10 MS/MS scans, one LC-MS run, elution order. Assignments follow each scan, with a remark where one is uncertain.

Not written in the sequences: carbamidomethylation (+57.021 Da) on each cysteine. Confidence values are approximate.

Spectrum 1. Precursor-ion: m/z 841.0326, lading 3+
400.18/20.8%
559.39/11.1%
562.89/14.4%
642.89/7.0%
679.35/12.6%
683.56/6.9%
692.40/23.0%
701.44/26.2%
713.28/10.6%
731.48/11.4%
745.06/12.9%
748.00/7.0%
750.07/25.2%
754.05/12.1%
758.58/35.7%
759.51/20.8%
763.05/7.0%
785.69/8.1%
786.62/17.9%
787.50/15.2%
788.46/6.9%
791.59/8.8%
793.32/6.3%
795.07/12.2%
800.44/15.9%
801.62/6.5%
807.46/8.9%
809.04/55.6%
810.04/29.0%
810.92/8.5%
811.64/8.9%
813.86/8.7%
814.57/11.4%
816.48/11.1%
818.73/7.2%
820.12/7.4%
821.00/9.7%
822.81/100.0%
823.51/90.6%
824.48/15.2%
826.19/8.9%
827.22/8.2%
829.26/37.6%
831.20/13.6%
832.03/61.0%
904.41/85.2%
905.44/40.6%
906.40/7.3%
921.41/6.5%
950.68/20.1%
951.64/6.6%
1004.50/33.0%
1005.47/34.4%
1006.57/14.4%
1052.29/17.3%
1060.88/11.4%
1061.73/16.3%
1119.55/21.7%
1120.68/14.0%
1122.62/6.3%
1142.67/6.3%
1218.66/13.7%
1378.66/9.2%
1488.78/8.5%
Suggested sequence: RGADTSSLTN(+0.98)DVCHTPQGSECAR with an M+1 precursor (favoured)
Neutral mass: 2520.076 Da (M+1 peak)
Peak labels:
y6: 679.35
y8 +PQ: 904.41
y9 +T: 1005.47
y10 +H: 1142.67
y12^2 +VC: 701.44
y14^2 +N(+0.98)D: 816.48
y19^2: 1060.88
b4: 400.18
b10: 1004.50
b11 +D: 1119.55
b12 +V: 1218.66
b13 +C: 1378.66
b14^2 +H: 758.58
b15^2 +T: 809.04
b17^2 +PQ: 921.41
y11-H2O^2: 642.89
y12-H2O^2: 692.40
y7 or y14-H2O^2: 807.46
y8 iso1: 905.44
y9 iso1: 1006.57
b11 iso1: 1120.68

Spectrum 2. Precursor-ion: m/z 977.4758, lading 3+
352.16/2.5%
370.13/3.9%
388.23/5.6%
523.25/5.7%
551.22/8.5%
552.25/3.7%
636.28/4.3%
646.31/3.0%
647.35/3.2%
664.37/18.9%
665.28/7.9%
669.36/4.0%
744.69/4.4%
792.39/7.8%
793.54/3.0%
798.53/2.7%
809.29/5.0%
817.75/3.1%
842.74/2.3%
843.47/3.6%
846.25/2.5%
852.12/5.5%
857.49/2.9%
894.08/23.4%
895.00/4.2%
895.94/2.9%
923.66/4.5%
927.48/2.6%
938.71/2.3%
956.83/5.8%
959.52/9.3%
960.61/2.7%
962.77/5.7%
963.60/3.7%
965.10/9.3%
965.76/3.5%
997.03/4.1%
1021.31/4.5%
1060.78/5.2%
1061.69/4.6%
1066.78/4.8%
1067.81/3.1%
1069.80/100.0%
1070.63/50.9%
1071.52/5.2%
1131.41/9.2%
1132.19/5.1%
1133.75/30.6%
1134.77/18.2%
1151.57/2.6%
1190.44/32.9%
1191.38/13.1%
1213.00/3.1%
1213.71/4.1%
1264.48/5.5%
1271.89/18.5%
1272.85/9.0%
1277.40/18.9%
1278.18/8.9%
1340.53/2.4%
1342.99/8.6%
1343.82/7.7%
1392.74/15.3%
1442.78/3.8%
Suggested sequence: YSHYLKPPTERDFPATVEEYEMVK with an M+1 precursor (secure)
Neutral mass: 2929.406 Da (M+1 peak)
Peak labels:
y5: 669.36
y6 +E: 798.53
y7 +E: 927.48
y12: 1442.78
y18^2: 1069.80
y19^2 +K: 1133.75
y20^2 +L: 1190.44
y21^2 +Y: 1271.89
y22^3 +H: 894.08
b3 +YSH: 388.23
b4 +Y: 551.22
b5 +L: 664.37
b6 +K: 792.39
b12^2: 744.69
b18^2: 1066.78
b19^2 +E: 1131.41
b21^2 +YE: 1277.40
b22^2 +M: 1342.99
b3-H2O: 370.13
b5-H2O: 646.31
b4 iso1: 552.25
b5 iso1: 665.28
b6 iso1: 793.54

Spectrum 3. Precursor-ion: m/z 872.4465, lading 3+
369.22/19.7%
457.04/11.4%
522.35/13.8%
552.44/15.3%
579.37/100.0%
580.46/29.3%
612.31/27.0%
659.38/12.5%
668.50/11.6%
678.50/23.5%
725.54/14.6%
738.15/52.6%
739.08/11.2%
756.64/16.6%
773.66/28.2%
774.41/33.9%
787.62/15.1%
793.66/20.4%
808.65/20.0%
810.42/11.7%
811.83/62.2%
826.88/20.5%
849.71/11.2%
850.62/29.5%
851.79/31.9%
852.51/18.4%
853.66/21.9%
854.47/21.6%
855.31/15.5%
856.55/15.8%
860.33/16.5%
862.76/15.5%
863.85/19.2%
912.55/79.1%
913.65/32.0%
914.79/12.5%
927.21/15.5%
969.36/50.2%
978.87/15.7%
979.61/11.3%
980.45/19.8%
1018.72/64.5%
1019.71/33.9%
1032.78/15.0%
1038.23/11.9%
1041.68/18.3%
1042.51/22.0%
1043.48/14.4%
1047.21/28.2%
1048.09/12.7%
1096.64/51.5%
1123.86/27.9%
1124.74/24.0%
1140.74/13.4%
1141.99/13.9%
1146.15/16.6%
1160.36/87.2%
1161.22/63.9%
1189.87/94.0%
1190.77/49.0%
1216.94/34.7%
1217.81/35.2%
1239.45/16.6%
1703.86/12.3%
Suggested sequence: HVADVHTDIDLEEVEPHVPLPPR with an M+1 precursor (secure)
Neutral mass: 2614.318 Da (M+1 peak)
Peak labels:
y3 +PPR: 369.22
y5 +PL: 579.37
y6 +V: 678.50
y8 +PH: 912.55
y8^2: 457.04
y9 +E: 1041.68
y10 +V: 1140.74
y13^2 +LEE: 756.64
y17^2: 978.87
y18^2 +H: 1047.21
y19^2 +V: 1096.64
y21^2 +AD: 1189.87
y21^3: 793.66
y22^2 +V: 1239.45
b5: 522.35
b6 +H: 659.38
b10^2: 552.44
b13^2 +LEE: 738.15
b14^2 +V: 787.62
b15^2 +E: 851.79
b17^2 +PH: 969.36
b18^2 +V: 1018.72
b20^2 +PL: 1123.86
y18-H2O^2: 1038.23
y5 iso1: 580.46
y8 iso1: 913.65

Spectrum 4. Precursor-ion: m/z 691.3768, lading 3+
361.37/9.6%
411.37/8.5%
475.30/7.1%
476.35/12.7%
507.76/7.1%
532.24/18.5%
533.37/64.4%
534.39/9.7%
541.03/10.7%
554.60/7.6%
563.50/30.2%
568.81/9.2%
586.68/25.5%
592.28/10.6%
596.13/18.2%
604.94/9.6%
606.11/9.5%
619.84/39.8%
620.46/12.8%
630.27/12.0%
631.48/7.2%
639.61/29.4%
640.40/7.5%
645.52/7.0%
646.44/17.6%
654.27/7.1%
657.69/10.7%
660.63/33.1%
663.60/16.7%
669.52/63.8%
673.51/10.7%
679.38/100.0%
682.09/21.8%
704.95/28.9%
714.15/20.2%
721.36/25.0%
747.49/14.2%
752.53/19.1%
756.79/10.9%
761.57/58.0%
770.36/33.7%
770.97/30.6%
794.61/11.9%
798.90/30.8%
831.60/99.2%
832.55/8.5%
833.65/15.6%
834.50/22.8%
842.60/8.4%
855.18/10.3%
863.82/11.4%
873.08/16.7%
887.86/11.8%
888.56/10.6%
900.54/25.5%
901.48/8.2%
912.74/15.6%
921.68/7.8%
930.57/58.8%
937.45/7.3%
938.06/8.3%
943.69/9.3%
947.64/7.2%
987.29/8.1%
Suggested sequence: VLDGYRPVPQLSTLGN(+0.98)SVR (probable)
Neutral mass: 2071.109 Da
Peak labels:
y3 +SVR: 361.37
y4 +N(+0.98): 476.35
y5 +G: 533.37
y6 +L: 646.44
y7 +T: 747.49
y8 +S: 834.50
y9 +L: 947.64
y16^2: 873.08
y17^2 +D: 930.57
y18^2 +L: 987.29
b8: 900.54
b11^2 +PQL: 619.84
b12^2 +S: 663.60
b13^2 +T: 714.15
b14^2 +L: 770.36
b15^2 +G: 798.90
y17-H2O^2: 921.68
b10-H2O^2: 554.60
b14-H2O^2: 761.57
b10^2 or y15^3: 563.50
y5 iso1: 534.39
b8 iso1: 901.48

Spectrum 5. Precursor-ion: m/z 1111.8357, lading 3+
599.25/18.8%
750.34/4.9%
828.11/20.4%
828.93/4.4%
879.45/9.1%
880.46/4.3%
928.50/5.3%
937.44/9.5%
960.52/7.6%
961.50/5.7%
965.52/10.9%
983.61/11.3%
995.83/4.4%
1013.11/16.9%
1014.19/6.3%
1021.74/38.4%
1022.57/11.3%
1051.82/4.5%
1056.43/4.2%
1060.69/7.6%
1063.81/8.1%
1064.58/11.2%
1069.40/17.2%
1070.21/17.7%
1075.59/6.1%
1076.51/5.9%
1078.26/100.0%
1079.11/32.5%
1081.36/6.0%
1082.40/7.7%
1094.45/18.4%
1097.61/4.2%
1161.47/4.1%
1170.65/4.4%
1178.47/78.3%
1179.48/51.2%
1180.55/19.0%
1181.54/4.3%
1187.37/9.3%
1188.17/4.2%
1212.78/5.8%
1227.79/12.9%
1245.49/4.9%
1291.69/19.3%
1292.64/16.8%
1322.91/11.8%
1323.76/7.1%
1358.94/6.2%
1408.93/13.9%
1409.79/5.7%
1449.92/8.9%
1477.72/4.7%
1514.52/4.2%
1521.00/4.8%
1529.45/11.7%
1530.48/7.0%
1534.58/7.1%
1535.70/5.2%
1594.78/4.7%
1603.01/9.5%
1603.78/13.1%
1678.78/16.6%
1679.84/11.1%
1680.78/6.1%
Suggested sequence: KFLQTAGVDDHGGVN(+0.98)DGSGWLPSDEWEQCK (uncertain) or KFLQTAGVDDHGGVNDGSGWLPSDEWEQCK with an M+1 precursor (outside chance)
Neutral mass: 3332.485 Da
Peak labels (top candidate):
y5: 750.34
y6 +E: 879.45
y8 +SD: 1081.36
y9 +P: 1178.47
y10 +L: 1291.69
y11 +W: 1477.72
y12 +G: 1534.58
y14 +GS: 1678.78
y21^2: 1187.37
y24^2 +GVD: 1322.91
y25^2 +A: 1358.94
y29^2: 1603.01
b9: 960.52
b10 +D: 1075.59
b11 +H: 1212.78
b20^2: 1021.74
b21^2 +L: 1078.26
b23^2 +PS: 1170.65
b28^2: 1514.52
y8-NH3: 1064.58
b20-H2O^2: 1013.11
y29^3 or b21-H2O^2: 1069.40
y6 iso1: 880.46
b9 iso1: 961.50
y9 iso1: 1179.48
y12 iso1: 1535.70
y14 iso1: 1679.84

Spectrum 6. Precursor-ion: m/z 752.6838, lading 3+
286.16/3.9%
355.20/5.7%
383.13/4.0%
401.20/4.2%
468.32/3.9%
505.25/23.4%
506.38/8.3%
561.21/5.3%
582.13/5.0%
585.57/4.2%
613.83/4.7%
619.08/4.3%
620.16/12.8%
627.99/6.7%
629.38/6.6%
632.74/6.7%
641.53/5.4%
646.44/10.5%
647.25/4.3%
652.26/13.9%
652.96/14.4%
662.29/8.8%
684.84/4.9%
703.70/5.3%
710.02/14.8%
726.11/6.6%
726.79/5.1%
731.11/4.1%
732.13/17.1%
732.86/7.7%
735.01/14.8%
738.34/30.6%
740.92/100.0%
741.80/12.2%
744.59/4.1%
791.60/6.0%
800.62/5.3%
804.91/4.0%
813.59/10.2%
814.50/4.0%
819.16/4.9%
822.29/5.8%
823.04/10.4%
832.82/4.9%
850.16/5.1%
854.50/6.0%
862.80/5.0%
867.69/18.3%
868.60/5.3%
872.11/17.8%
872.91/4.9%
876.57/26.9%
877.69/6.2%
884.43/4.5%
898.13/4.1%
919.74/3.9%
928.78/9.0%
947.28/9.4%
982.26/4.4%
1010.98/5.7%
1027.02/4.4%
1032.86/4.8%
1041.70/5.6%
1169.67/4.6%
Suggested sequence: unknown
Neutral mass: 2255.030 Da

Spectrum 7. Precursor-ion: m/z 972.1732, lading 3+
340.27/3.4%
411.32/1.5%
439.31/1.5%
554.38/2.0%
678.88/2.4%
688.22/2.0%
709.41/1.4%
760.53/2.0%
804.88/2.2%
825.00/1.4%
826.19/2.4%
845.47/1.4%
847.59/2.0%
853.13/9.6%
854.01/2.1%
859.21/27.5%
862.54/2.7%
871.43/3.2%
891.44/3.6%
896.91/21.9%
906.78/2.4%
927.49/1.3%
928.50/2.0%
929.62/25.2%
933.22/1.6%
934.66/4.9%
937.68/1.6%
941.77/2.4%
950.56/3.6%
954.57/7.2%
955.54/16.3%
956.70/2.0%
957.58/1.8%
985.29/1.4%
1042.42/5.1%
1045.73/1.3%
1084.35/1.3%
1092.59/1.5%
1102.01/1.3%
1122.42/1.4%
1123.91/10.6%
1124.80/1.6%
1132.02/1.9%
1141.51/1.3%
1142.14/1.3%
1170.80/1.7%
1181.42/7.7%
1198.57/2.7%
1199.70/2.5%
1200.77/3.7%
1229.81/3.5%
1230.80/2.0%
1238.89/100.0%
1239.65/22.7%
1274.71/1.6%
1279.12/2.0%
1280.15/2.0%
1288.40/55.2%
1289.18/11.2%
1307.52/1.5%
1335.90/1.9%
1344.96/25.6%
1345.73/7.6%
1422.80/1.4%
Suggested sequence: ILIVNDYNTYGQ(+0.98)YRPTPGVLQVDFK (outside chance) or ILIVNDYN(+0.98)TYGQYRPTPGVLQVDFK (outside chance) or ILIVN(+0.98)DYNTYGQYRPTPGVLQVDFK (outside chance)
Neutral mass: 2913.498 Da
Peak labels (top candidate):
y11: 1200.77
y12^2 +R: 678.88
y13^2 +Y: 760.53
y18^2: 1042.42
y19^2 +Y: 1123.91
y21^2 +ND: 1238.89
y21^3: 826.19
y22^2 +V: 1288.40
y22^3: 859.21
y23^2 +I: 1344.96
y23^3: 896.91
b3 +ILI: 340.27
b15^2: 906.78
y21-H2O^2: 1229.81
y22-H2O^3 or y15^2: 853.13

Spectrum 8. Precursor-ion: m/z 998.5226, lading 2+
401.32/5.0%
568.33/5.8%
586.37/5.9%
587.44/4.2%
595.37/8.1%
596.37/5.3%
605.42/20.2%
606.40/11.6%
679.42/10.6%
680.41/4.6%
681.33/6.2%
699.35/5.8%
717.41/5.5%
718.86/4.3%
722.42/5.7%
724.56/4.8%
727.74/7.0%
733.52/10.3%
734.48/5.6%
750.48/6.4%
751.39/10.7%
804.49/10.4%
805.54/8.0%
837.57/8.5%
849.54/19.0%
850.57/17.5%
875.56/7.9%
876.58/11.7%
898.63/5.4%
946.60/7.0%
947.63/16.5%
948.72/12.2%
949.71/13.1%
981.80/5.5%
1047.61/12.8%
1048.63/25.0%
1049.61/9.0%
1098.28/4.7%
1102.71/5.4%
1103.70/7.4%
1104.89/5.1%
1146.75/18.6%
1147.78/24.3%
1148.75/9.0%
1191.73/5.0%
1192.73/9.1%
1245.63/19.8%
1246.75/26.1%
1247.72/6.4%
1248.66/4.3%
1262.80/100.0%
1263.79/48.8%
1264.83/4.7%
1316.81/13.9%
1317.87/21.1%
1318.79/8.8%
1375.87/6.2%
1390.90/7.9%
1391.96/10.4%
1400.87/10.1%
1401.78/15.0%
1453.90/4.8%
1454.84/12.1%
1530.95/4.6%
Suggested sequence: AEDLIHAVVTAAAQPFGER with an M+1 precursor (probable) or AEDLIHAVVTAAAQ(+0.98)PFGER (outside chance)
Neutral mass: 1995.031 Da (M+1 peak)
Peak labels (top candidate):
y5: 605.42
y6 +Q: 733.52
y7 +A: 804.49
y8 +A: 875.56
y9 +A: 946.60
y10 +T: 1047.61
y11 +V: 1146.75
y12 +V: 1245.63
y13 +A: 1316.81
y14 +H: 1453.90
b6: 679.42
b7 +A: 750.48
b8 +V: 849.54
b12: 1191.73
b13 +A: 1262.80
b14 +Q: 1390.90
b11-H2O: 1102.71
b11-NH3: 1103.70
a4: 401.32
a7: 722.42
b6 iso1: 680.41
y6 iso1: 734.48
b11-NH3 iso1: 1104.89
b13 iso1: 1263.79

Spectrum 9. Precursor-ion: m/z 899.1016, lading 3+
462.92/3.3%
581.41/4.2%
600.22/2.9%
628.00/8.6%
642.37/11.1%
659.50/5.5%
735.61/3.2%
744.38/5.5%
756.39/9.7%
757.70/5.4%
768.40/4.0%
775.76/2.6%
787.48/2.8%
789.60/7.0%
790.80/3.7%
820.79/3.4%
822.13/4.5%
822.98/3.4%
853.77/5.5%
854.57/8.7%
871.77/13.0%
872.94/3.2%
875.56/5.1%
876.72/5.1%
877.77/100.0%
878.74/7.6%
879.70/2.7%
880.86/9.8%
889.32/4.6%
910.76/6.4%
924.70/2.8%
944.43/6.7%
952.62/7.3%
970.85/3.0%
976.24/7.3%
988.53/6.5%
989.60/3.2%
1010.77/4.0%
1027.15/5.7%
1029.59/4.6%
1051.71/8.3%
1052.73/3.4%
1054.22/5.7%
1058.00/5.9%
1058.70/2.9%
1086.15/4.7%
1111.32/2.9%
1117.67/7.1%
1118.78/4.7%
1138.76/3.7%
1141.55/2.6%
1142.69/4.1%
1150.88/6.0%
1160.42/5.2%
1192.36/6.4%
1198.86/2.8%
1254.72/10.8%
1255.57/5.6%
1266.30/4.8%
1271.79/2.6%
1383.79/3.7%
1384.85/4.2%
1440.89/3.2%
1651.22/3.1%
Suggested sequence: AAIRDDNPVVM(+15.99)LEHELMYGETFK with an M+1 precursor (secure)
Neutral mass: 2694.283 Da (M+1 peak)
Peak labels:
y5: 581.41
y6 +Y: 744.38
y7 +M: 875.56
y8 +L: 988.53
y9 +E: 1117.67
y10 +H: 1254.72
y10^2: 628.00
y11 +E: 1383.79
y14^2 +VM(+15.99)L: 871.77
y17^2 +NPV: 1027.15
b6: 642.37
b7 +N: 756.39
b9 +PV: 952.62
b10 +V: 1051.71
b11 +M(+15.99): 1198.86
b13 +LE: 1440.89
b14^2 +H: 789.60
b16^2 +EL: 910.76
b17^2 +M: 976.24
b19^2 +YG: 1086.15
y8 iso1: 989.60
b10 iso1: 1052.73
y9 iso1: 1118.78
y10 iso1: 1255.57

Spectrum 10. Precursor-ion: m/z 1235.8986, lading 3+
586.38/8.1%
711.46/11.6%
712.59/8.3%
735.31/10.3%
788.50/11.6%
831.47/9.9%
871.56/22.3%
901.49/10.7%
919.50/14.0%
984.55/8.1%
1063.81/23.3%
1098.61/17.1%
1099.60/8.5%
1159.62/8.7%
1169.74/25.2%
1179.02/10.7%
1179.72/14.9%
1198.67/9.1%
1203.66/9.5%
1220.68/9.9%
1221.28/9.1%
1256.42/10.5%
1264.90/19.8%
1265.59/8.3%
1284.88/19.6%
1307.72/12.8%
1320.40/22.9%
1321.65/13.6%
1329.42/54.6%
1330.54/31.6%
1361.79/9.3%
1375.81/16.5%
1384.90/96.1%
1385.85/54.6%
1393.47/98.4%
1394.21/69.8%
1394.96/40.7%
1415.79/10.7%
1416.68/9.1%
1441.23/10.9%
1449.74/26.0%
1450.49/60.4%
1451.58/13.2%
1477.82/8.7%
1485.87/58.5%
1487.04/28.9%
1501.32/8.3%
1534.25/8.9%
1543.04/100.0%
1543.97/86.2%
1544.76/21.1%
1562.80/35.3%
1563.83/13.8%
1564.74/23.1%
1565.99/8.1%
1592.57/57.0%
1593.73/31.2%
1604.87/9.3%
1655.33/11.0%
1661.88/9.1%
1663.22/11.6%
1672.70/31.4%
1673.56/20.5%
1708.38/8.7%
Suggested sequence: MSAACVDAIQ(+0.98)EATETYITSVFMDANLCTLHANR with an M+1 precursor (uncertain) or MSAACVDAIQEATETYITSVFMDAN(+0.98)LCTLHANR with an M+1 precursor (outside chance) or MSAACVDAIQEATETYITSVFMDANLCTLHANR with an M+2 precursor (outside chance)
Neutral mass: 3704.674 Da (M+1 peak)
Peak labels (top candidate):
y6: 711.46
y7 +C: 871.56
y8 +L: 984.55
y9 +N: 1098.61
y10 +A: 1169.74
y11 +D: 1284.88
y12 +M: 1415.79
y13 +F: 1562.80
y14 +V: 1661.88
y14^2: 831.47
y18^2: 1063.81
y20^2 +ET: 1179.02
y22^2 +AT: 1264.90
y23^2 +E: 1329.42
y24^2 +Q(+0.98): 1393.47
y25^2 +I: 1450.49
y26^2 +A: 1485.87
y27^2 +D: 1543.04
y28^2 +V: 1592.57
y29^2 +C: 1672.70
y30^2 +A: 1708.38
b7: 735.31
b9 +AI: 919.50
b29^2: 1604.87
y23-H2O^2: 1320.40
y24-H2O^2: 1384.90
b8-H2O: 788.50
b9-H2O: 901.49
b11-H2O: 1159.62
y9 iso1: 1099.60
y12 iso1: 1416.68
y13 iso1: 1563.83

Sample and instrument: Material from Trypanosoma brucei brucei TREU927 was analysed. Reduction (TCEP), alkylation (iodoacetamide), Lys-C and trypsin digestion, Sep-Pak tC18 cleanup; LC-MS/MS on LTQ Orbitrap Elite, 120,000 resolution MS1, ion trap fragmentation. Sample details: strain: TREU927; material: affinity-purified mitoribosomal small subunit assembly intermediate. The proteins had been digested by trypsin. Source instrument: LTQ Orbitrap Elite. Fragment m/z values are accurate only to about 0.5.